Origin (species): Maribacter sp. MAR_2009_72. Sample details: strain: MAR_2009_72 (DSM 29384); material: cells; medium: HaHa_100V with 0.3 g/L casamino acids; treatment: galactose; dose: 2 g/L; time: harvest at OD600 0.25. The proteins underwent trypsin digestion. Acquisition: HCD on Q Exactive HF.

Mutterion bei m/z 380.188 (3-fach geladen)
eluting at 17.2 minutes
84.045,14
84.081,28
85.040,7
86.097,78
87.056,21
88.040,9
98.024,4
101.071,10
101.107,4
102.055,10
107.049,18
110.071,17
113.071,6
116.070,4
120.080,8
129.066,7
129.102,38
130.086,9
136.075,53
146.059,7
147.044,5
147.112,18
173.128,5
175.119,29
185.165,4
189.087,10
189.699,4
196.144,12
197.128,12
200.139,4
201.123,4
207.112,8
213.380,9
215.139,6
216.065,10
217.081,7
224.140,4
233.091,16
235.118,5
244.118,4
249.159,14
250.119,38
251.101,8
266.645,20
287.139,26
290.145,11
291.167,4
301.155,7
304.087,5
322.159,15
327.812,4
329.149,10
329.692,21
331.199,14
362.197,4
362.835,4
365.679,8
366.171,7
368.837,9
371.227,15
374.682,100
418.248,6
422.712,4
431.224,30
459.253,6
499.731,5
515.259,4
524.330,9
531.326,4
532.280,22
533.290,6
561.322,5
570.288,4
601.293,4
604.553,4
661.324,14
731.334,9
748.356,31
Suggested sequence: NYLSENKDR 70%; NYISENKDR 25%
These differ only by I and L, which have the same mass.
Precursor neutral mass: 1137.542 Da
Fragment matches, assuming the first:
- y6++, 374.682
- imm L/I, 86.097
- imm Y, 136.075
- a2, 250.119
- y6, 748.356
- y7++, 431.224
- y1, 175.119
- imm K-NH3, 84.081
- y4, 532.280
- a1, 87.056
- y4++, 266.645
- y5-H2O++, 322.159
- imm E-H2O, 84.045
- y5, 661.324
- y2, 290.145
- internal-SE-CO, 189.087
- imm E, 102.055
- imm D, 88.040
- y6-NH3, 731.334
- y6-H2O++, 365.679
- y6-NH3++, 366.171
- internal-SE, 217.081
- internal-LS-CO, 173.128
- y4-NH3, 515.259
- internal-LS, 201.123
- y7-NH3++, 422.712
- imm K, 101.107